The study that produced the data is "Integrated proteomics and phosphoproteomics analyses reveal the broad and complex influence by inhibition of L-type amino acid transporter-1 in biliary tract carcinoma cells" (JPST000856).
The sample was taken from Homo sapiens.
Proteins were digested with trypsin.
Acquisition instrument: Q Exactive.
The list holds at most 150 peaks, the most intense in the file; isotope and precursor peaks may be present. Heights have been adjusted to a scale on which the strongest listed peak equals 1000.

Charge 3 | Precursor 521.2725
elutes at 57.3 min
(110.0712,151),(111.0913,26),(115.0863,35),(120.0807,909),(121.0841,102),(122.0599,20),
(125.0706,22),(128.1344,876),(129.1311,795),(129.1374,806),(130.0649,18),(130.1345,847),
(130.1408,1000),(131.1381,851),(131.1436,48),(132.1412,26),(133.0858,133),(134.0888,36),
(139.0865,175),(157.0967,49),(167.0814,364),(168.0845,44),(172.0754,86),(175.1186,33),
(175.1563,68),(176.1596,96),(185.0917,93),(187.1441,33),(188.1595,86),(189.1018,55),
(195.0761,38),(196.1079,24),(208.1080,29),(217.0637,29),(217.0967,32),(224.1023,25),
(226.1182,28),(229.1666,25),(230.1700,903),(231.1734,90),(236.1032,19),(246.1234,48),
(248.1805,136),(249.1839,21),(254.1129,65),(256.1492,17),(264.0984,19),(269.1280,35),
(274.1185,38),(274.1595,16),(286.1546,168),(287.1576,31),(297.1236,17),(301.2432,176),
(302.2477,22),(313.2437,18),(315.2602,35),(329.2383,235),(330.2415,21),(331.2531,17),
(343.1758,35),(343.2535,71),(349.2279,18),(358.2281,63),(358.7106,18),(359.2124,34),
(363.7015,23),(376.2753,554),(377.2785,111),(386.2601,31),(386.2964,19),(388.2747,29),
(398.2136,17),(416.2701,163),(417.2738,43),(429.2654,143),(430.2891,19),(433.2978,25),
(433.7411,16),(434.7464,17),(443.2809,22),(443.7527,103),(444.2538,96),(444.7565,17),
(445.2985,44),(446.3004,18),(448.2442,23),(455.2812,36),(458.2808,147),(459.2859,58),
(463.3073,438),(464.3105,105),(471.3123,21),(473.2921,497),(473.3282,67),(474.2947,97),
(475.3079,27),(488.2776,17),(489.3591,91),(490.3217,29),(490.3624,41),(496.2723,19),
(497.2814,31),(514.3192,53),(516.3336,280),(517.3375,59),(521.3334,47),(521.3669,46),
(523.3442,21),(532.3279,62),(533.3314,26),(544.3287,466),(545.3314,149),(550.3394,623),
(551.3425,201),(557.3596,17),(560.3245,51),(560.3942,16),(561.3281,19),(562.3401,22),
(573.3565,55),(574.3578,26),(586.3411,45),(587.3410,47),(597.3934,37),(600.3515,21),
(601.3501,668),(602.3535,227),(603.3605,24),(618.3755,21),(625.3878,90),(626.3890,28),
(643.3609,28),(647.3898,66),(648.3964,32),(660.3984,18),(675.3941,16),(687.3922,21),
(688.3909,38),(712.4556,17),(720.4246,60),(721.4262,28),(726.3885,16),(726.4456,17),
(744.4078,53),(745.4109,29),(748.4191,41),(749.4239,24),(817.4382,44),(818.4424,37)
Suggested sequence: (+229.16)-VSGAGFS(+79.97)PSSK(+229.16) (very high, 99%)
Mods: a TMT 6/10/11-plex tag on the N-terminus, phosphorylation on S7 and a TMT 6/10/11-plex tag on K11; Precursor error: +0.1 ppm; Share of listed intensity explained: 77%; Bonds covered: 10 of 10; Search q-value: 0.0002; Source protein: 182 kDa tankyrase-1-binding protein (TNKS1BP1, Q9C0C2); Species: Homo sapiens; Observed mass: 1560.796 Da
What each peak is: 120.08 (imm(F)), 121.08 (imm(F) 13C), 128.13 (tag reporter), 129.13 (tag reporter), 129.14 (tag reporter), 130.13 (tag reporter), 130.14 (tag reporter), 131.14 (tag reporter), 131.14 (tag reporter), 132.14 (tag reporter 13C), 157.10 (int. PS-CO), 167.08 (int. PS-H2O), 168.08 (int. PS-H2O 13C), 185.09 (int. PS), 230.17 (whole tag), 231.17 (whole tag 13C), 301.24 (a1), 302.25 (a1 13C), 329.24 (b1), 330.24 (b1 13C), 358.71 (y5-H3PO4 2+), 376.28 (y1), 377.28 (y1 13C), 388.27 (a2), 416.27 (b2), 417.27 (b2 13C), 445.30 (a3), 446.30 (a3 13C), 455.28 (b3-H2O), 463.31 (y2), 464.31 (y2 13C), 473.29 (b3), 474.29 (b3 13C), 496.27 (y8-H3PO4 2+), 516.33 (a4), 517.34 (a4 13C), 532.33 (y3-H2O), 533.33 (y3-H2O 13C), 544.33 (b4), 545.33 (b4 13C), 550.34 (y3), 551.34 (y3 13C), 573.36 (a5), 574.36 (a5 13C), 601.35 (b5), 602.35 (b5 13C), 603.36 (b5 13C2), 647.39 (y4), 648.40 (y4 13C), 720.42 (a6), 721.43 (a6 13C), 748.42 (b6), 749.42 (b6 13C), 817.44 (b7-H3PO4), 818.44 (b7-H3PO4 13C)